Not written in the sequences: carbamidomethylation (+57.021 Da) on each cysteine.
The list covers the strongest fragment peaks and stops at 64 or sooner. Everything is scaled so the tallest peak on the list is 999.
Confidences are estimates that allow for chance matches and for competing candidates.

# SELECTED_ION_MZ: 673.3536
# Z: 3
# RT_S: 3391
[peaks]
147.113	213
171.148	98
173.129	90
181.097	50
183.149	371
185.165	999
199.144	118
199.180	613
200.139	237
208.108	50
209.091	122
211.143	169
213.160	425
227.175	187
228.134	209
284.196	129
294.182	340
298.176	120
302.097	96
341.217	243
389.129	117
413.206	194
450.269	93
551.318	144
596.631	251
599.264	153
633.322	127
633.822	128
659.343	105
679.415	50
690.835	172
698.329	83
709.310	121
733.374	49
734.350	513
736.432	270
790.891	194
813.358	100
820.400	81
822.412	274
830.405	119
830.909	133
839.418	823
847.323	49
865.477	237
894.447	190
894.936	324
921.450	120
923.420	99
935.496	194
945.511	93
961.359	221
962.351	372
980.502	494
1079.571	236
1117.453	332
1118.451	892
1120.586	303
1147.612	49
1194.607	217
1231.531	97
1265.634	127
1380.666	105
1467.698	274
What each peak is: {"a2": 185.165, "y16++": 839.418, "y14++": 734.350, "y9": 980.502, "b2": 213.160, "int(PL-CO)": 183.149, "y2": 294.182, "y17-NH3++": 894.936, "y14": 1467.698, "y7": 736.432, "b3": 341.217, "int(VQ-CO)": 200.139, "y8": 865.477, "y10": 1079.571, "y11": 1194.607, "y1": 147.113, "int(VQ)": 228.134, "y15++": 790.891, "y17-H2O++": 894.447, "y13++": 690.835, "int(PL)": 211.143, "int(PLSDAD)": 599.264, "y5": 551.318, "y16-NH3++": 830.909, "y12++ isotope": 633.822, "y12": 1265.634, "y12++": 633.322, "int(PLS)": 298.176, "int(SDAD)": 389.129, "y13": 1380.666, "int(DAD)": 302.097, "y4": 450.269, "y6": 679.415}
Match: LVQPLSDADVDEGKTGVFK
Probability correct: 99%
Lower-ranked matches: none found
Chemical formula: C89H144N22O31
Precursor error: +1.1 ppm
Observed mass: 2017.039 Da
Order not fixed by the main ion series: L1-V2, G16-V17

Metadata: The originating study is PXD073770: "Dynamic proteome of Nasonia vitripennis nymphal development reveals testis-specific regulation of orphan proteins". Sample origin: Nasonia vitripennis. The proteins had been digested by trypsin. The data come from Q Exactive HF.